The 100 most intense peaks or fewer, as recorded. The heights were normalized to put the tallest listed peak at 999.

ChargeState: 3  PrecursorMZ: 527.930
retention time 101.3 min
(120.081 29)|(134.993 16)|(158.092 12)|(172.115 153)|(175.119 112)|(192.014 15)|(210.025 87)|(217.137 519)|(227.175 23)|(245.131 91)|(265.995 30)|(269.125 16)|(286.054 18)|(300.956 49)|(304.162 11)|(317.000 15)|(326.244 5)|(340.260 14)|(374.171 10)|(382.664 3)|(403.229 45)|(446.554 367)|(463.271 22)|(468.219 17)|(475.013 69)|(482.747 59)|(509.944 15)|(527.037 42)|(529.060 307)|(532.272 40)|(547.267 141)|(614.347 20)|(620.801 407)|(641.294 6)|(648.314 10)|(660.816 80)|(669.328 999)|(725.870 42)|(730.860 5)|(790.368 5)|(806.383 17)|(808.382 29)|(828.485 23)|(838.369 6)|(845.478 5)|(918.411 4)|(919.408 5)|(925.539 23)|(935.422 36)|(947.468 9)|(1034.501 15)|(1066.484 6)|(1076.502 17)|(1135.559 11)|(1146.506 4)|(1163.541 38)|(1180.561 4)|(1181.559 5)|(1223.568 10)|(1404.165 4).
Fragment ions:
175.12  y1 +R
304.16  y2 +E
403.23  y3 +V
532.27  y4 +E
808.38  y6 +FE
482.75  y7^2 +R
547.27  y8^2 +E
620.80  y9^2 +F
669.33  y10^2 +P
446.55  y10^3
725.87  y11^2 +L
245.13  b2 +ML
158.09  y1-NH3
790.37  y6-H2O
1076.50  y8-NH3
1223.57  y9-NH3
660.82  y10-NH3^2
217.14  a2
374.17  PFE internal
806.38  PFERFE internal
120.08  imm F
Shortlist:
- MLPFERFEEVER, very high, 99%
PTMs: none | Formula: C71H108N18O21S | Calculated monoisotopic mass: 1580.7657 Da | Explained intensity: 72% | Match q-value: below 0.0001 | Protein's organism: Caenorhabditis elegans

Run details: The sample was obtained from Caenorhabditis elegans. Sample conditions: material: whole worms; extract: tryptic digest of worm lysate. The enzyme used for digestion was trypsin. Spectra from Q Exactive.